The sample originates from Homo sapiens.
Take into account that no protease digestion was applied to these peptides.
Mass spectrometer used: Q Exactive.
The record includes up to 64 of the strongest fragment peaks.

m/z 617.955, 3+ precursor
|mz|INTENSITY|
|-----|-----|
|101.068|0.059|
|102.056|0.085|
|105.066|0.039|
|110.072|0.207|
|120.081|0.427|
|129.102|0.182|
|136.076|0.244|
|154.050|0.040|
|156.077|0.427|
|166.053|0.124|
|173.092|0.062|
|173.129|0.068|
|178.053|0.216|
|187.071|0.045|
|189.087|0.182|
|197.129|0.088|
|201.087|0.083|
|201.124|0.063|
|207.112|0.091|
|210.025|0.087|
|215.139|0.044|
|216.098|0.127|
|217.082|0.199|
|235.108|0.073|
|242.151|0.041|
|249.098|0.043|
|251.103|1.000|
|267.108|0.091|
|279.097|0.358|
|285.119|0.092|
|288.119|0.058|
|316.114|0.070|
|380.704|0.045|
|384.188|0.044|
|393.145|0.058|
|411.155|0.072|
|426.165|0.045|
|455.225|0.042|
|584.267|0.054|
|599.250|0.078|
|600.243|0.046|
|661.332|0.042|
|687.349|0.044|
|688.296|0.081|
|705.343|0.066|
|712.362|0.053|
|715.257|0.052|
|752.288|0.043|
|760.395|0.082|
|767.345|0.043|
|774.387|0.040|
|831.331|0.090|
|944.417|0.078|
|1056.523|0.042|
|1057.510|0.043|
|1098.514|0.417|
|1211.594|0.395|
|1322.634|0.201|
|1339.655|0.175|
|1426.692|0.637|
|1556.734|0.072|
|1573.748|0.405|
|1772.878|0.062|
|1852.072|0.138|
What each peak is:
* 156.077 = y1+
* 285.119 = y2+
* 384.188 = y3+
* 455.225 = y4+
* 584.267 = y5+
* 712.362 = y6+
* 1098.514 = y10+
* 1211.594 = y11+
* 1339.655 = y12+
* 1426.692 = y13+
* 1573.748 = y14+
* 279.097 = b2+
* 426.165 = b3+
* 267.108 = y2-H2O+
* 1322.634 = y12-NH3+
* 661.332 = y12-H2O++
* 1556.734 = y14-NH3+
* 251.103 = a2+
* 173.092 = internal EA-CO
* 173.129 = internal LS-CO
* 201.087 = internal EA
* 201.124 = internal LS
* 207.112 = internal FS-CO
* 216.098 = internal SQ
* 235.108 = internal FS
* 242.151 = internal QL
* 102.056 = immonium E
* 110.072 = immonium H
* 120.081 = immonium F
* 136.076 = immonium Y
Peptide candidates: {"DYFSQLSNNAKEAVEH": 0.99}
Modifications: none
Chemical formula: C80H118N22O29
Calculated monoisotopic mass: 1850.8435 Da
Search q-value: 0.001
From protein: Apolipoprotein A-IV (APOA4, P06727)
Protein positions: 33-48
Species: Homo sapiens
Stretches of unproven order: D1-Y2, S7-A10